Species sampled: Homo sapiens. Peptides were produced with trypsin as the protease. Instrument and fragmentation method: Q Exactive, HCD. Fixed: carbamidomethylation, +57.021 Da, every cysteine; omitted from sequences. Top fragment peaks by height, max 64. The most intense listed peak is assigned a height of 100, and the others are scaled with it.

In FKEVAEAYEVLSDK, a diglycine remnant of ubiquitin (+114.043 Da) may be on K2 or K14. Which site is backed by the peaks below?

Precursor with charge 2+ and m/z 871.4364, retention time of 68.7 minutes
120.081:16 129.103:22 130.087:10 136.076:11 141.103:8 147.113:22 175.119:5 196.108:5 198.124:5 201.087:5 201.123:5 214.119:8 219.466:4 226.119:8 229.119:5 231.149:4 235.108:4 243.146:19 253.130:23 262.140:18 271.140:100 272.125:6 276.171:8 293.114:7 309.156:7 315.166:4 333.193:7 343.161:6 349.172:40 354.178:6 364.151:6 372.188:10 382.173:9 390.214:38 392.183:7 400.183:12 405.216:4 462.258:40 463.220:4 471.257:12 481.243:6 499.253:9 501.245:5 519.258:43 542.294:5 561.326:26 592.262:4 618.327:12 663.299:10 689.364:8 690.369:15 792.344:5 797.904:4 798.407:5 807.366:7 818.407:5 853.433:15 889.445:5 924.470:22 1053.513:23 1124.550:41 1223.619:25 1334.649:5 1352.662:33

It sits on K2: FK[+114.0429]EVAEAYEVLSDK. y4 at 462.258, b3 at 519.258 and y10 at 1124.550: consistent with K2, not with K14.

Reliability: confident
Assignments:
120.081 → immonium F
129.103 → y1-18
130.087 → y1-17
136.076 → immonium Y
147.113 → y1
201.087 → internal AE
201.123 → internal LS
229.119 → internal EV
235.108 → internal AY
262.140 → y2
272.125 → internal AEA
293.114 → internal YE
349.172 → y3
354.178 → internal K[+114.0429]E-18
364.151 → internal EAY
372.188 → internal K[+114.0429]E
390.214 → b2
392.183 → internal YEV
462.258 → y4
463.220 → internal AYEV
471.257 → internal K[+114.0429]EV
501.245 → b3-18
519.258 → b3
542.294 → internal K[+114.0429]EVA
561.326 → y5
618.327 → b4
689.364 → b5
690.369 → y6
797.904 → y13(2+)
798.407 → y13(2+) M+1
818.407 → b6
853.433 → y7
889.445 → b7
924.470 → y8
1053.513 → y9
1124.550 → y10
1223.619 → y11
1334.649 → y12-18
1352.662 → y12